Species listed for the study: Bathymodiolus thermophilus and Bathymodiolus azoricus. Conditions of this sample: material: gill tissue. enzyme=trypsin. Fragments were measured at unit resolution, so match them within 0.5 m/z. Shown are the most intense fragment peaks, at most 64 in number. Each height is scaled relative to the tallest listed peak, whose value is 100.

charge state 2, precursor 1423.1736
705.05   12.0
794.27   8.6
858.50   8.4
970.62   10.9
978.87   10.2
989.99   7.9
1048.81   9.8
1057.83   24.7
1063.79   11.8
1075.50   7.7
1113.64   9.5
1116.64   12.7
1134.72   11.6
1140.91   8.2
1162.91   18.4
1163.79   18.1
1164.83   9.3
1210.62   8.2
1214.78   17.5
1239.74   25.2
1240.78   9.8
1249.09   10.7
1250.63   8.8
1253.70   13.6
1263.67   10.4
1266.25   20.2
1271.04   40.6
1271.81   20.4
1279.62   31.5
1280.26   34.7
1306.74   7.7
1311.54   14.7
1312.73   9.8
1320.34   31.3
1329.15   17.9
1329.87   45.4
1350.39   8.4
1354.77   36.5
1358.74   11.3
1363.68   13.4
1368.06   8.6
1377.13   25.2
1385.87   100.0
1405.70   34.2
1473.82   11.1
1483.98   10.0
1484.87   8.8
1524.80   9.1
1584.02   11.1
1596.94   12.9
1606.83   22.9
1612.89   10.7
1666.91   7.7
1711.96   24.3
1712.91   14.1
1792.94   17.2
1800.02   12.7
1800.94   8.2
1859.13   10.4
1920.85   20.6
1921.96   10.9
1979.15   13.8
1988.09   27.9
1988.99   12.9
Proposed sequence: SLDEGQEVEFDLEDGEKGPQAANVVLG
Probability: 0.90
Mods: none
Explained intensity: 44%
Cleavages seen: 11 of 26
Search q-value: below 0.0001
Residues the ladder does not order: S1-V8, G15-E16, G18-V24, V25-L26
Annotated peaks:
* 858.50 = b_8
* 970.62 = b_9-NH3
* 1116.64 = b_10-H2O
* 1134.72 = b_10
* 1239.74 = y_13
* 1240.78 = y_13 iso1
* 1279.62 = b_24++
* 1320.34 = b_25-H2O++
* 1354.77 = y_14
* 1385.87 = b_26++
* 1473.82 = b_13-H2O
* 1483.98 = y_15
* 1484.87 = y_15 iso1
* 1596.94 = y_16
* 1606.83 = b_14
* 1711.96 = y_17
* 1712.91 = y_17 iso1
* 1792.94 = b_16
* 1859.13 = y_18
* 1920.85 = b_17
* 1921.96 = b_17 iso1
* 1988.09 = y_19
* 1988.99 = y_19 iso1